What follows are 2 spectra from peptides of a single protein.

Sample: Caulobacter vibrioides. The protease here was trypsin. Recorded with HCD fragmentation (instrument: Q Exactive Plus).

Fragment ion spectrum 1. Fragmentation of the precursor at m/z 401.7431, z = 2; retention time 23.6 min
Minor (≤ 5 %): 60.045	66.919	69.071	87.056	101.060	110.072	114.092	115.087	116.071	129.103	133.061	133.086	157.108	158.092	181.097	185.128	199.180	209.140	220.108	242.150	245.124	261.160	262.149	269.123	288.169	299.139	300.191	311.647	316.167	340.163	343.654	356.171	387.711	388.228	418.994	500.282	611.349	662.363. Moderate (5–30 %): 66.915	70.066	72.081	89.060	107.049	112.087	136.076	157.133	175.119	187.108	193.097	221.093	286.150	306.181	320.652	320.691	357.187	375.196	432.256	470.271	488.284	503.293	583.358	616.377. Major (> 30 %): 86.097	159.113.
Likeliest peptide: SVIAGLSR (prob. 99%)
Fragment ions: {"175.119": "y_1", "262.149": "y_2", "432.256": "y_4", "503.293": "y_5", "616.377": "y_6", "187.108": "b_2", "300.191": "b_3", "157.108": "y_1-H2O", "158.092": "y_1-NH3", "245.124": "y_2-NH3", "60.045": "a_1", "159.113": "a_2", "157.133": "internal IA-CO", "185.128": "internal IA", "242.150": "internal IAG", "72.081": "imm(V)", "86.097": "imm(L/I)", "112.087": "imm(R-NH3)"}

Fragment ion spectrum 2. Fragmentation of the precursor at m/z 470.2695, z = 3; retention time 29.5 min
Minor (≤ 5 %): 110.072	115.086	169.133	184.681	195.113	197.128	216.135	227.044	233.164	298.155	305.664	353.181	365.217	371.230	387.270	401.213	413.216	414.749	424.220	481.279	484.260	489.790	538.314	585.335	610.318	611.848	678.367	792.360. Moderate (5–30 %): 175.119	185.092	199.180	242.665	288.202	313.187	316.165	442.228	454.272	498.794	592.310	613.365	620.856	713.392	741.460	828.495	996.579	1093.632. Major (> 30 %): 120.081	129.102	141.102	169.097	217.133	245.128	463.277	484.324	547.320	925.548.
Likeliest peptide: APFPAPSKEPVIR (prob. 99%)
Fragment ions: {"175.119": "y_1", "288.202": "y_2", "387.270": "y_3", "484.324": "y_4", "242.665": "y_4^2", "613.365": "y_5", "741.460": "y_6", "371.230": "y_6^2", "828.495": "y_7", "414.749": "y_7^2", "925.548": "y_8", "463.277": "y_8^2", "996.579": "y_9", "498.794": "y_9^2", "1093.632": "y_10", "547.320": "y_10^2", "365.217": "y_10^3", "620.856": "y_11^2", "169.097": "b_2", "316.165": "b_3", "413.216": "b_4", "484.260": "b_5", "454.272": "y_8-H2O^2", "489.790": "y_9-H2O^2", "538.314": "y_10-H2O^2", "611.848": "y_11-H2O^2", "298.155": "b_3-H2O", "141.102": "a_2", "169.133": "internal PV-CO", "185.092": "internal PS", "197.128": "internal PV", "216.135": "internal SK", "217.133": "internal PF-CO", "245.128": "internal PF", "313.187": "internal PSK", "353.181": "internal PAPS", "442.228": "internal PSKE", "481.279": "internal PAPSK", "610.318": "internal PAPSKE", "120.081": "imm(F)"}

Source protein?
Peptidase, M16 family (CCNA_02721, A0A0H3CCX1).

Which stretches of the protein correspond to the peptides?
APFPAPSKEPVIR (778-790), SVIAGLSR (936-943).

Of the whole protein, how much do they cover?
Residues covered: 21; residues in the protein: 976; coverage: 2%.